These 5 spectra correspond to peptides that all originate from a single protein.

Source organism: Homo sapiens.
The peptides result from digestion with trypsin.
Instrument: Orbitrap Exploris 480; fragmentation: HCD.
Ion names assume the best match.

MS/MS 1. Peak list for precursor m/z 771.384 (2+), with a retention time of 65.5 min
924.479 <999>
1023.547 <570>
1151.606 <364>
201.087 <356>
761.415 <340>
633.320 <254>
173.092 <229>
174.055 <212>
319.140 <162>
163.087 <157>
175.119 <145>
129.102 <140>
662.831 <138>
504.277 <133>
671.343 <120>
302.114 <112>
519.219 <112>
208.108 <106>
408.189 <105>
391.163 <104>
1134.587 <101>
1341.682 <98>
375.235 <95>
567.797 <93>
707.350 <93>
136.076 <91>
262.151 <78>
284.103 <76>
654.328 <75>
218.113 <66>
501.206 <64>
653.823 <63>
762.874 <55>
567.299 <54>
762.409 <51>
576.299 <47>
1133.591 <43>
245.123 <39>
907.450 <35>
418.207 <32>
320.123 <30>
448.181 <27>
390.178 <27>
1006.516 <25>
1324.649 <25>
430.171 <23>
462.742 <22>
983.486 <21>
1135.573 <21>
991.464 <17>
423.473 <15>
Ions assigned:
mz,ion
175.119,y1
262.151,y2
375.235,y3
504.277,y4
633.320,y5
761.415,y6
924.479,y7
462.742,y7++
1023.547,y8
1151.606,y9
1341.682,y10
671.343,y10++
201.087,b2
391.163,b3
519.219,b4
245.123,y2-NH3
907.450,y7-NH3
1006.516,y8-NH3
1133.591,y9-H2O
1134.587,y9-NH3
567.299,y9-H2O++
567.797,y9-NH3++
1324.649,y10-NH3
662.831,y10-NH3++
501.206,b4-H2O
173.092,a2
762.874,precursor-NH3++
302.114,internal-EW(+3.99)-H2O
319.140,internal-W(+3.99)Q
320.123,internal-EW(+3.99)
418.207,internal-W(+3.99)QV
430.171,internal-EW(+3.99)Q-H2O
448.181,internal-EW(+3.99)Q
136.076,imm(Y)
Likeliest peptide: AEW(+3.99)QVYKEEISR (prob. 90%)

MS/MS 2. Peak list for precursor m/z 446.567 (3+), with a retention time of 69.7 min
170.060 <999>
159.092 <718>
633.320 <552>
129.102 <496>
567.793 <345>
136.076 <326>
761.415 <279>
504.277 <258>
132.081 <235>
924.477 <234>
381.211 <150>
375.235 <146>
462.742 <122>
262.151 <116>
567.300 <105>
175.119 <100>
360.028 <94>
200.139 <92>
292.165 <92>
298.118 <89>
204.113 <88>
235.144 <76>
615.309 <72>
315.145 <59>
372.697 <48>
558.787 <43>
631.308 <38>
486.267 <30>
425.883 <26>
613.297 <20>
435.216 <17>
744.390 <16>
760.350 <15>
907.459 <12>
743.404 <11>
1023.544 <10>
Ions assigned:
mz,ion
175.119,y1
262.151,y2
375.235,y3
504.277,y4
633.320,y5
761.415,y6
381.211,y6++
924.477,y7
462.742,y7++
1023.544,y8
315.145,b2
486.267,y4-H2O
615.309,y5-H2O
743.404,y6-H2O
744.390,y6-NH3
372.697,y6-NH3++
907.459,y7-NH3
567.300,y9-H2O++
567.793,y9-NH3++
298.118,b2-NH3
292.165,internal-YK
136.076,imm(Y)
159.092,imm(W)
Likeliest peptide: WQVYKEEISR (prob. 99%)

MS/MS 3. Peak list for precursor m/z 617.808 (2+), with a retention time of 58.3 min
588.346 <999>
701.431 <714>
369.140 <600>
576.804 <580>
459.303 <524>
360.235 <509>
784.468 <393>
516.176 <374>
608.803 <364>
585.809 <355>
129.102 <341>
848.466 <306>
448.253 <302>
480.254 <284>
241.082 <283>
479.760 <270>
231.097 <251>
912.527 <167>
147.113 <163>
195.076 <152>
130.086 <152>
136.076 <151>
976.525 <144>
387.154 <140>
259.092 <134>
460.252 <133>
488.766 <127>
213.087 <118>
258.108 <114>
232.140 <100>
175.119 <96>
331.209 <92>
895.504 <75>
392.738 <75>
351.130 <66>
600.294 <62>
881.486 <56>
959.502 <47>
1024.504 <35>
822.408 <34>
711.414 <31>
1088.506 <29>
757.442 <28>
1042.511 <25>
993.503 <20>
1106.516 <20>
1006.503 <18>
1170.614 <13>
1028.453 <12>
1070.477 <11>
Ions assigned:
mz,ion
147.113,y1
360.235,y3
459.303,y4
588.346,y5
701.431,y6
848.466,y7
976.525,y8
488.766,y8++
259.092,b2
387.154,b3
1088.506,b9
129.102,y1-H2O
130.086,y1-NH3
784.468,y7-CH4SO
912.527,y8-CH4SO
959.502,y8-NH3
479.760,y8-H2O++
480.254,y8-NH3++
241.082,b2-H2O
369.140,b3-H2O
516.176,b4-H2O
1024.504,b9-CH4SO
231.097,a2
585.809,precursor-CH4SO++
608.803,precursor-H2O++
258.108,internal-EQ
Likeliest peptide: EEQM(+15.99)IEVGRK (prob. 99%)

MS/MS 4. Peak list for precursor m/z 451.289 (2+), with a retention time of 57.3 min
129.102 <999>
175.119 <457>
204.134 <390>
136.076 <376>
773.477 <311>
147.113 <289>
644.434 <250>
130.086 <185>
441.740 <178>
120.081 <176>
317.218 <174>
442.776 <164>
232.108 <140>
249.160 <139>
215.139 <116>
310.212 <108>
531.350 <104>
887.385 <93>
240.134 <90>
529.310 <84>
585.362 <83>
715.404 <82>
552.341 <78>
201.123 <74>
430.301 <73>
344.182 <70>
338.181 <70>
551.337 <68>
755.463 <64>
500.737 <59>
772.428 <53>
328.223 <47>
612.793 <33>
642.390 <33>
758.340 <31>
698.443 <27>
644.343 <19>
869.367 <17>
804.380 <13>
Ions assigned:
mz,ion
147.113,y1
204.134,y2
317.218,y3
430.301,y4
531.350,y5
644.434,y6
773.477,y7
585.362,b5
698.443,b6
755.463,b7
129.102,y1-H2O
130.086,y1-NH3
240.134,b2-H2O
442.776,precursor-NH3++
310.212,internal-LTL-H2O
328.223,internal-LTL
344.182,internal-ELT
Likeliest peptide: KELTLLGK (prob. 99%)

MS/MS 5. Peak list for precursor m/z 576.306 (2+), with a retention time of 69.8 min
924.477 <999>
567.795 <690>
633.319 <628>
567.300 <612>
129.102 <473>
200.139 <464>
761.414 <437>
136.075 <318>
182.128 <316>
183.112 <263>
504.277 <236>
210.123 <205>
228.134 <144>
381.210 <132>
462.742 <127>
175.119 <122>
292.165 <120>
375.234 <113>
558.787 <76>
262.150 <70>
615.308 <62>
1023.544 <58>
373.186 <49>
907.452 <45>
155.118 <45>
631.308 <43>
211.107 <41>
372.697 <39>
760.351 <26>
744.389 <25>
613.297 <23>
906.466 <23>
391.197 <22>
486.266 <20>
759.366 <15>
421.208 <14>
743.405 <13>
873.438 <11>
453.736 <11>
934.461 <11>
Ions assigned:
mz,ion
175.119,y1
262.150,y2
375.234,y3
504.277,y4
633.319,y5
761.414,y6
381.210,y6++
924.477,y7
462.742,y7++
1023.544,y8
228.134,b2
391.197,b3
486.266,y4-H2O
615.308,y5-H2O
743.405,y6-H2O
744.389,y6-NH3
372.697,y6-NH3++
906.466,y7-H2O
907.452,y7-NH3
453.736,y7-H2O++
210.123,b2-H2O
211.107,b2-NH3
373.186,b3-H2O
631.308,b5-NH3
759.366,b6-H2O
760.351,b6-NH3
873.438,b7-NH3
200.139,a2
567.300,precursor-H2O++
567.795,precursor-NH3++
292.165,internal-YK
421.208,internal-YKE
136.075,imm(Y)
Likeliest peptide: QVYKEEISR (prob. 99%)

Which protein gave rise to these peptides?
Transcription factor A, mitochondrial (TFAM, Q00059).

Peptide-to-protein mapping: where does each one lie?
AEWQVYKEEISR (105-116), WQVYKEEISR (107-116), QVYKEEISR (108-116), KELTLLGK (147-154), EEQMIEVGRK (219-228).

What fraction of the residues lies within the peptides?
Covered residues: 30/246 (12%).